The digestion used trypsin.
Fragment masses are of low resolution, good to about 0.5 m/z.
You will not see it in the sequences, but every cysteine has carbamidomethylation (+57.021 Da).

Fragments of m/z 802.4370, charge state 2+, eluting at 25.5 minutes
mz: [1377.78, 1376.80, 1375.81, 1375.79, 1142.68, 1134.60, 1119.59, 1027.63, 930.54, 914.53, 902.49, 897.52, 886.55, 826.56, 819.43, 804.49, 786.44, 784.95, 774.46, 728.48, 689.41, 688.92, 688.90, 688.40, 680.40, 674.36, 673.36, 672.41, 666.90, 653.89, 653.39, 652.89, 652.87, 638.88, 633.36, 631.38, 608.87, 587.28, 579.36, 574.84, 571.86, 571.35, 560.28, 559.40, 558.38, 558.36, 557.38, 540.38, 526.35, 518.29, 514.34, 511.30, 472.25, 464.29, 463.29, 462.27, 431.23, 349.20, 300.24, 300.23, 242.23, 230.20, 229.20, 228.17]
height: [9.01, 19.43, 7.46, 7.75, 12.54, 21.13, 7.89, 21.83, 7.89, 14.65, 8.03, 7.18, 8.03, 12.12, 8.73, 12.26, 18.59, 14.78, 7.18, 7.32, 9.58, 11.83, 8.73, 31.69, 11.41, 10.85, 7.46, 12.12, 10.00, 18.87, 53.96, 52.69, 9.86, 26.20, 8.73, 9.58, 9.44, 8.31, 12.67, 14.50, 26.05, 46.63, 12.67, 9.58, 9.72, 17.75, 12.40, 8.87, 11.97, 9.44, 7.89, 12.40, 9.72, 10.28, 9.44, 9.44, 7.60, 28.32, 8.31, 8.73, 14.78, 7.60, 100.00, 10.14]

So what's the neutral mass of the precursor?
Mass (neutral) 1602.859 Da, computed as (m/z − 1.00728) × 2.

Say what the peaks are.
y2 229.20, b2 242.23, y3 300.23, y4 463.29, b9++ 514.34, b5-NH3 540.38, b5 557.38, y5-NH3 560.28, b10++ 571.35, b11++ 652.89, b6 672.41, b12++ 688.40, y7-NH3 786.44, a8 886.55, b8-NH3 897.52, b8 914.53, b9 1027.63, b12 1375.79

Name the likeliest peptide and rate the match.
1. KIPAFDELINYAPL (confidence 99%)

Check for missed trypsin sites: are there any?
n = 1; after K1.

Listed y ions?
y2, y3 and y4.